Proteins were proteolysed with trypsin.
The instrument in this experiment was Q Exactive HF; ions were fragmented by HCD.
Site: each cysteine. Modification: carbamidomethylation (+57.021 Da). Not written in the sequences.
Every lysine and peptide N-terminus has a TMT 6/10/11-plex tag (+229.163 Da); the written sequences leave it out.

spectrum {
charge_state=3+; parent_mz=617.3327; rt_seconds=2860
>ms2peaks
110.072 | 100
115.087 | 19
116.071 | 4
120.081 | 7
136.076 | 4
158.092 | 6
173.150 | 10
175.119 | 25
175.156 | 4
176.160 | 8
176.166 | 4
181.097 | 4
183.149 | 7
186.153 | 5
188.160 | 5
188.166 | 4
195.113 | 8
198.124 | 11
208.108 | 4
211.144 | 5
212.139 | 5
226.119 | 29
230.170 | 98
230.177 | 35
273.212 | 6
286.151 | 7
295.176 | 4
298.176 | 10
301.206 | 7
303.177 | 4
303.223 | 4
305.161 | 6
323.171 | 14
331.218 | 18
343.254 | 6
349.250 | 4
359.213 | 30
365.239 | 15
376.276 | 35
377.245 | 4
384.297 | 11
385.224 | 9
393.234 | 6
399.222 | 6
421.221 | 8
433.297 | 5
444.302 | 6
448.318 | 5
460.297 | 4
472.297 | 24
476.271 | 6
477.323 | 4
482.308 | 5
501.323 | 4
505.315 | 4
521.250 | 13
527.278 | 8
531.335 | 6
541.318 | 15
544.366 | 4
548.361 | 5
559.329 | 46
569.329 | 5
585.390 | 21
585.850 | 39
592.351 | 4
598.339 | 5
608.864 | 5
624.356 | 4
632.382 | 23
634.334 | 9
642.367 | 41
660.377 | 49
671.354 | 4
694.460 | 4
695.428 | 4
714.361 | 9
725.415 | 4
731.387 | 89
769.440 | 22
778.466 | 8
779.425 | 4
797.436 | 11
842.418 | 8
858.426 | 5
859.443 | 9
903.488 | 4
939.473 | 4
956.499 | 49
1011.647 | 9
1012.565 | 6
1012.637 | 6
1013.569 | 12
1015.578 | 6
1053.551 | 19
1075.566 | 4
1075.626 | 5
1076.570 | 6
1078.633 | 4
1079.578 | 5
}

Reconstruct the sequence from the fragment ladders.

Precursor: m/z 617.3327; charge: 3+; neutral mass: 1848.976 Da.

y series, C-terminal residue first, counted from water plus a proton (19.018):
y1 175.119: +156.101 = R
y2 303.177: +128.058 = Q
y4 521.250: +218.073 = a gap that fits A + M(+15.99), or M + S (order open)
y5 634.334: +113.084 = L/I
y6 731.387: +97.053 = P
y7 859.443: +128.056 = Q
y8 956.499: +97.056 = P
y9 1053.551: +97.052 = P
From the end of the y ladder to the whole peptide (MH+): 796.43 = a stretch that the mass alone does not identify

b series, N-terminal end first, starting from the mass of a proton (1.007):
b1 359.213: +358.206 = E with the terminal +229.16
b2 472.297: +113.084 = L/I
b3 559.329: +87.032 = S
b4 660.377: +101.048 = T
b5 797.436: +137.059 = H

Partial sequence: ELSTHPPQPL[gap 218.073]QR. Leu and Ile weigh the same, so both are written L.

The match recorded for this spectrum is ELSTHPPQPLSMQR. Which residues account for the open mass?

218.073 Da is SM, whose residues add up to 218.073.
The peptide's calculated mass is 1848.972 Da.

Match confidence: very strong, 99%
Interpreted peaks: 110.07 immonium H, 158.09 y_1-NH3, 175.12 y_1, 183.15 PL-CO internal, 195.11 PP internal, 198.12 PQ-CO internal, 211.14 PL internal, 226.12 PQ internal, 230.17 intact tag, 286.15 y_2-NH3, 298.18 PLS internal, 303.18 y_2, 323.17 PPQ internal, 331.22 a_1, 359.21 b_1, 399.22 b_5++, 421.22 y_7-H2O++, 444.30 a_2, 472.30 b_2, 521.25 y_4, 527.28 y_9++, 531.34 a_3, 541.32 b_3-H2O, 559.33 b_3, 632.38 a_4, 634.33 y_5, 642.37 b_4-H2O, 660.38 b_4, 714.36 y_6-NH3, 731.39 y_6, 769.44 a_5, 779.43 b_5-H2O, 797.44 b_5, 842.42 y_7-NH3, 859.44 y_7, 939.47 y_8-NH3, 956.50 y_8, 1053.55 y_9